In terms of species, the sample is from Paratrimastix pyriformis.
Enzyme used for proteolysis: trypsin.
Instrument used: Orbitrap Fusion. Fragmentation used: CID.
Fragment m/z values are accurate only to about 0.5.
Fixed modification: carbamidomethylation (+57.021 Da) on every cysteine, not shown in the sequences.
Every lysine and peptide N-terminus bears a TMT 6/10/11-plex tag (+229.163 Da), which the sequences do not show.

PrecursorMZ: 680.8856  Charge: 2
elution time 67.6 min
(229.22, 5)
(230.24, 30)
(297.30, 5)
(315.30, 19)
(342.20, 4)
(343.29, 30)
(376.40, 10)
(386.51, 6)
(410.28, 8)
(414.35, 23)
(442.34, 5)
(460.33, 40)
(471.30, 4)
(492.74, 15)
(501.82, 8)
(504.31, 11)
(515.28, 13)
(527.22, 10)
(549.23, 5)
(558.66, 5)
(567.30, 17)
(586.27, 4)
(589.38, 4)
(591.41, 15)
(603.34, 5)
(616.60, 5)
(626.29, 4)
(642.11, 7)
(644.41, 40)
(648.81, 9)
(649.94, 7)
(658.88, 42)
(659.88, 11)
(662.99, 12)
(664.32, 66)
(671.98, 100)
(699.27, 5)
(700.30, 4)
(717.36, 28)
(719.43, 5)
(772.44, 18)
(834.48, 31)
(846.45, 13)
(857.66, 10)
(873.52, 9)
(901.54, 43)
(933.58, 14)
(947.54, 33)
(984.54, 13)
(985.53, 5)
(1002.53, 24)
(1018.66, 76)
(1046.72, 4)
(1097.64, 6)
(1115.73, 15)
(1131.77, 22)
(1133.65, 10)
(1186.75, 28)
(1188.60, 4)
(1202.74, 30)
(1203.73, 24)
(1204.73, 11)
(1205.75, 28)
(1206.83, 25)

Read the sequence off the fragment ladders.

The precursor at m/z 680.8856 with charge 2+ has a neutral mass of 1359.757 Da.

y series (read from the C-terminus; start 19.018, water plus a proton):
y 460.33: +441.31 = a gap, left open
y 589.38: +129.05 = E
y 717.36: +127.98 = Q
y 846.45: +129.09 = E
y 947.54: +101.09 = T
y 1018.66: +71.12 = A
Subtracting the last y ion from MH+: 342.10 = L/I with the terminal +229.16

b fragments, read from the N-terminus, starting with one proton (1.007):
b1 343.29: +342.28 = L/I with the terminal +229.16
b2 414.35: +71.06 = A
b3 515.28: +100.93 = T
b4 644.41: +129.13 = E
b5 772.44: +128.03 = Q
b6 901.54: +129.10 = E
b7 1002.53: +100.99 = T
b8 1115.73: +113.20 = L/I
b9 1186.75: +71.02 = A
Last b ion to MH+ minus water: 156.00 = R

Matched to LATEQETLAR, 1359.756 Da calc. The steps do not tell L from I, so the letters chosen there are not shown by the ladders.

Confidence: 0.99
Annotated peaks: y2-NH3 229.22; a1 315.30; y3-NH3 342.20; b1 343.29; b2 414.35; y4-H2O 442.34; y4 460.33; b3 515.28; y5 589.38; b4-H2O 626.29; b4 644.41; prec-H2O++ 671.98; y6 717.36; b5 772.44; y7 846.45; a6 873.52; b6 901.54; y8 947.54; b7-H2O 984.54; b7 1002.53; y9 1018.66; b8-H2O 1097.64; b8 1115.73; b9 1186.75